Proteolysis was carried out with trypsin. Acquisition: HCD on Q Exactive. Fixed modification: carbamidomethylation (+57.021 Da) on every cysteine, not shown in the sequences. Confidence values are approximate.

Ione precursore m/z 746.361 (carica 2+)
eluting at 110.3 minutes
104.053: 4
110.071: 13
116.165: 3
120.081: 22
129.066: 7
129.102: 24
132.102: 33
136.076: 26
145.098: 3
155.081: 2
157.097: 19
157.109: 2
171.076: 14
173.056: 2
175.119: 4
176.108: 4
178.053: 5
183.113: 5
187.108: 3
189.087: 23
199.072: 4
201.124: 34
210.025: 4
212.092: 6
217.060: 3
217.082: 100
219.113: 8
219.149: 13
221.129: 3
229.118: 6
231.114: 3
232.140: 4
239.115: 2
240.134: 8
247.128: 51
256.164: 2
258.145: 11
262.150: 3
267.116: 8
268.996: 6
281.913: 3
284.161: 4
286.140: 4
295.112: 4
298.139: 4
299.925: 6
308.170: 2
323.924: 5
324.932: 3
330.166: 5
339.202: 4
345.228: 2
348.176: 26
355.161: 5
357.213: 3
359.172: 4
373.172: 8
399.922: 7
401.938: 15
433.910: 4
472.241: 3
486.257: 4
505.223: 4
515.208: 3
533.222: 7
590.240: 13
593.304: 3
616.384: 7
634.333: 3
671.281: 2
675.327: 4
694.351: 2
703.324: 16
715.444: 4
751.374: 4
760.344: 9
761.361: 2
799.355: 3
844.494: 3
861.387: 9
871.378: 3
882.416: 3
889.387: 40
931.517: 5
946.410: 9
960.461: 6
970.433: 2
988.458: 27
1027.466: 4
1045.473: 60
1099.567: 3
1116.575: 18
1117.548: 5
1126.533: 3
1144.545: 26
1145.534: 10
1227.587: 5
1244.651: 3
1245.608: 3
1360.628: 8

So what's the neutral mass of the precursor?
Subtract 1.00728 from the m/z and multiply the result by 2: 1490.707 Da.

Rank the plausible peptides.
YMTHGLGEVGVTDI
P(correct): 99%

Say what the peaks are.
217.082 int. TD, 1045.473 b10, 247.128 y2, 889.387 b8, 201.124 int. VT, 132.102 y1, 988.458 b9, 348.176 y3, 1144.545 b11, 136.076 Imm-Y, 129.102 int. VG-28, 189.087 int. TD-28, 157.097 int. VG, 703.324 b6, 590.240 b5, 110.071 Imm-H, 258.145 int. GVT, 861.387 a8, 760.344 b7, 240.134 int. GVT-18, 1360.628 b13, 373.172 int. GVTD, 267.116 a2, 533.222 b4, 960.461 a9, 229.118 y2-18, 1227.587 b12-18, 183.113 int. VT-18, 330.166 y3-18, 675.327 a6, 1027.466 b10-18, 505.223 a4, 295.112 b2, 486.257 y5-18, 199.072 int. TD-18, 286.140 int. GEV, 104.053 Imm-M, 1245.608 b12, 515.208 b4-18, 871.378 b8-18, 357.213 int. VGVT, 1126.533 b11-18, 308.170 int. HGL, 256.164 int. VGV, 239.115 int. TH
Looks chimeric with: FTQANSEVSALLGR (2+, m/z 746.89): 175.119 y1, 232.140 y2, 345.228 y3, 715.444 y7, 844.494 y8, 931.517 y9